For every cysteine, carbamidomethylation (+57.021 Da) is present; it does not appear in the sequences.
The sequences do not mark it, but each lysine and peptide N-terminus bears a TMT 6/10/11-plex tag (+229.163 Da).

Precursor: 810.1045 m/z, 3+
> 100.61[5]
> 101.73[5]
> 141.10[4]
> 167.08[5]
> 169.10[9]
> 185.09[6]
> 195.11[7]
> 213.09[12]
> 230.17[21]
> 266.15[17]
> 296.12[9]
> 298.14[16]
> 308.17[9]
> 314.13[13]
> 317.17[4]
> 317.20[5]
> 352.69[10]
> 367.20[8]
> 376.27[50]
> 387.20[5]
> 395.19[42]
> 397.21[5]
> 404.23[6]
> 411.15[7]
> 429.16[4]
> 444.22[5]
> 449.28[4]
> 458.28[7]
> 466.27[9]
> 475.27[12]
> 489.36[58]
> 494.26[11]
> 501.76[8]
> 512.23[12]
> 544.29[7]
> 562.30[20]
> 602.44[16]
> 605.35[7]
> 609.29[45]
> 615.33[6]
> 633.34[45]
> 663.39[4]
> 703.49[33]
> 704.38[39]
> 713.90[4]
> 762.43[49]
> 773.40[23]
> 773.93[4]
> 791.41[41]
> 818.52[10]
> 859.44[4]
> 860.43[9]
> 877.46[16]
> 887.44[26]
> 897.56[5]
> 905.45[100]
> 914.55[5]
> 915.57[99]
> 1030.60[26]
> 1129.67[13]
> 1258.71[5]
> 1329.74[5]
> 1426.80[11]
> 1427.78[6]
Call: SSASAASNPPAEVDPDTILK
Confidence: confident, 99%
Chemical formula: C99[13C]8H176N24[15N]2O37
Monoisotopic mass: 2427.2899 Da
Intensity explained: 89%
Backbone bonds with an ion: 19 of 19
Source protein: DNA polymerase delta interacting protein 3 (POLDIP3, A0A8V0Y7E5)
Protein's organism: Gallus gallus
Residues the ladder does not order: none
Assignments: 141.10 -> internal PA-CO, 169.10 -> internal PA, 185.09 -> internal DP-CO, 195.11 -> internal PP, 213.09 -> internal DP, 230.17 -> whole tag, 266.15 -> internal PPA, 296.12 -> internal PDT-H2O, 298.14 -> internal PAE, 314.13 -> internal PDT, 317.20 -> b1, 376.27 -> y1, 395.19 -> internal PPAE, 397.21 -> internal PAEV, 404.23 -> b2, 429.16 -> internal DPDT, 449.28 -> y6-H2O^2, 458.28 -> y6^2, 475.27 -> b3, 489.36 -> y2, 512.23 -> internal PAEVD, 544.29 -> b4-H2O, 562.30 -> b4, 602.44 -> y3, 605.35 -> a5, 609.29 -> internal PPAEVD, 615.33 -> b5-H2O, 633.34 -> b5, 703.49 -> y4, 704.38 -> b6, 713.90 -> y11^2, 762.43 -> y12^2, 773.40 -> b7-H2O, 791.41 -> b7, 818.52 -> y5, 877.46 -> a8, 887.44 -> b8-H2O, 897.56 -> y6-H2O, 905.45 -> b8, 915.57 -> y6, 1030.60 -> y7, 1129.67 -> y8, 1258.71 -> y9, 1329.74 -> y10, 1426.80 -> y11

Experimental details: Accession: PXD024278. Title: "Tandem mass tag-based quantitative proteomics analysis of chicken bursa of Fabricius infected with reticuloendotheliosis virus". Source organism: Gallus gallus. The study examines how reticuloendotheliosis virus infection changes the proteome of the chicken bursa of Fabricius over time. Uninfected control chickens were compared with chickens 7, 14, 21 and 28 days after intraperitoneal infection, three chickens per group, using TMT labelling with all groups pooled in each multiplexed set. Bursa ground in liquid nitrogen, TCA/acetone precipitation, SDS lysis, trypsin digestion, TMT labelling and pooling, high-pH reversed-phase fractionation into 6 fractions; nanoLC (EASY-nLC 1000) Q Exactive Plus DDA. Recorded for this sample: strain: specific-pathogen-free chicken; material: bursa of Fabricius; fraction: 5. Digestion protease: trypsin. Fragmentation: HCD; instrument: Q Exactive Plus.